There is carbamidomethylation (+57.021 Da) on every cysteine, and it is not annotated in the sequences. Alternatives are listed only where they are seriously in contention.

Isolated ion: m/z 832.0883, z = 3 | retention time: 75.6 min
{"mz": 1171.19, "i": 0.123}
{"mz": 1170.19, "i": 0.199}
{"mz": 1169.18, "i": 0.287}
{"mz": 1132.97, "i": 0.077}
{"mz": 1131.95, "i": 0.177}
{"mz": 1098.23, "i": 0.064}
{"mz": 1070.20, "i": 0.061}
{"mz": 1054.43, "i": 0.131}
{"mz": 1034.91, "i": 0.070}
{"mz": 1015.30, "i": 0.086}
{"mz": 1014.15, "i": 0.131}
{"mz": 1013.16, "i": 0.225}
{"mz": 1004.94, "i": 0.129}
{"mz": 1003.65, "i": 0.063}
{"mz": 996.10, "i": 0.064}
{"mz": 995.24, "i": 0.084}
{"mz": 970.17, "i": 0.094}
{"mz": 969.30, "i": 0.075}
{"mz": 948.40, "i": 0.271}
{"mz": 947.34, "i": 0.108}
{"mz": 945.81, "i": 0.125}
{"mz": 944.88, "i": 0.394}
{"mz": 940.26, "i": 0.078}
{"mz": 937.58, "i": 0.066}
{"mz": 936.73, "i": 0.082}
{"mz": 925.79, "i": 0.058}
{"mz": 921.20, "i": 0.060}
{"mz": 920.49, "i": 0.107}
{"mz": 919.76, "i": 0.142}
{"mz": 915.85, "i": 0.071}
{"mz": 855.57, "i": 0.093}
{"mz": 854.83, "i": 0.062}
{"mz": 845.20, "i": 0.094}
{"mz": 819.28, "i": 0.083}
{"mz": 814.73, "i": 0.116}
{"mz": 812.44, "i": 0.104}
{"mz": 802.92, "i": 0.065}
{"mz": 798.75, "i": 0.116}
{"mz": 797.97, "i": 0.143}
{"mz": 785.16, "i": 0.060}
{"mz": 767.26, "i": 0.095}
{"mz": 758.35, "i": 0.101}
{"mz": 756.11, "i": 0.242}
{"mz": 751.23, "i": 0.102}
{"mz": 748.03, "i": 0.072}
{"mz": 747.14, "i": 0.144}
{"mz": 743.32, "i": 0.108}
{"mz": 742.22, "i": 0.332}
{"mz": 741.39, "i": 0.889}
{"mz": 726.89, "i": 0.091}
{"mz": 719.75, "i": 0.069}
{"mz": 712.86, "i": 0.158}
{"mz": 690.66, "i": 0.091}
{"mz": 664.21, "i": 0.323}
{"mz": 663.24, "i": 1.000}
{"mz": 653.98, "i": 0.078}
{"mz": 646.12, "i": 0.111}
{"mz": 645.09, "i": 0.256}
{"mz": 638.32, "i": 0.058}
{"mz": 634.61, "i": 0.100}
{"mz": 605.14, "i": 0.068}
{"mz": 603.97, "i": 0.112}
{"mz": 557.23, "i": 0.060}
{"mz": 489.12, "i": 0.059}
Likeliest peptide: SINIEVEDIGVGPYYSIGEQVGR - 99%
PTMs: none | Mass error: +1.7 ppm | Intensity explained: 50% | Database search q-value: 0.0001 | Precursor neutral mass: 2493.243 Da | Order not fixed by the main ion series: S1-E5, P13-Y15, S16-I17, G18-V21, G22-R23
Peaks accounted for: 634.61 is y11++ | 645.09 is y6 | 646.12 is y6 isotope | 663.24 is y12++ | 712.86 is y13++ | 741.39 is y14++ | 785.16 is b7 | 797.97 is y15++ | 845.20 is y8 | 855.57 is y16++ | 919.76 is y17++ | 944.88 is b18-H2O++ | 969.30 is y18++ | 995.24 is b9-H2O | 1013.16 is b9 | 1014.15 is b9 isotope | 1070.20 is b10 | 1131.95 is b21++ | 1169.18 is b11 | 1170.19 is b11 isotope

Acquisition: Digested with trypsin. Precursors were fragmented using CID. MS2 resolution: low (0.5 m/z tolerance).